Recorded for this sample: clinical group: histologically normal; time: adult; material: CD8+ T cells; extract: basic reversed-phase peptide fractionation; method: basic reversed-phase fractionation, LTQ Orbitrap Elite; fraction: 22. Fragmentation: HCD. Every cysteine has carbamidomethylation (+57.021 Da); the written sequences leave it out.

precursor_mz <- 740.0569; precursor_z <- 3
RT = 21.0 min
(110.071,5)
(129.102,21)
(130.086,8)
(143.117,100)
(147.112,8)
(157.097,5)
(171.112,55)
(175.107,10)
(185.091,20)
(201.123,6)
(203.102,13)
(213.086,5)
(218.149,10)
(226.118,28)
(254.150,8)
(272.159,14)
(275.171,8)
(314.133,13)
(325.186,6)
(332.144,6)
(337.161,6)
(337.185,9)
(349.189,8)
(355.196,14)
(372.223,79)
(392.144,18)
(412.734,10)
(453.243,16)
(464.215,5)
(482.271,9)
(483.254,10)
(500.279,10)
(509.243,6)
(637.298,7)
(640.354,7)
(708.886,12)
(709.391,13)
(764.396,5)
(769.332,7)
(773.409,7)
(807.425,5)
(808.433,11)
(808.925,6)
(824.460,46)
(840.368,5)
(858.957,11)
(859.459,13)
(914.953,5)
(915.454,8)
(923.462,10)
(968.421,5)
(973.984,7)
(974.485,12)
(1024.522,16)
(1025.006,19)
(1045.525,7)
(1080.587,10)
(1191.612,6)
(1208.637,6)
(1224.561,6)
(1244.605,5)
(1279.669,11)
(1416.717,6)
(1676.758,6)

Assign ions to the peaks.
imm. H (110.071), y1-18 (129.102), y1-17 (130.086), a2 (143.117), y1 (147.112), b2 (171.112), int. TT-28 (175.107), int. TT-18 (185.091), int. VT (201.123), int. TT (203.102), int. PQ (226.118), b3-18 (254.150), b3 (272.159), y2 (275.171), int. TTE-18 (314.133), int. PQV (325.186), int. TTE (332.144), int. AQH (337.161), b4-18 (355.196), y3 (372.223), y7^2 (412.734), int. PQVQ (453.243), y4-18 (482.271), y4-17 (483.254), y4 (500.279), y12^2 (640.354), y13^2 (708.886), y13^2 isotope (709.391), y14-17^2 (764.396), y7-17 (807.425), y15^2 (808.433), y7 (824.460), y16^2 (858.957), y16^2 isotope (859.459), b18-17^2 (915.454), y19^2 (1024.522)

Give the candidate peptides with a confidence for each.
#1 AVTTETAQHAQGAKPQVQPQK, 99%

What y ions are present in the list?
y1, y2, y3, y4, y7, y12, y13, y15, y16 and y19.

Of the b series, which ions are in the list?
b2 and b3.

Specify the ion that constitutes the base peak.
The annotation at m/z 143.117 is a2, which stands for the first 2 residues (AV), charge 1+, minus CO.

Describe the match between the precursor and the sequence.
Against the calculated m/z of 740.0573, the error is -0.6 ppm.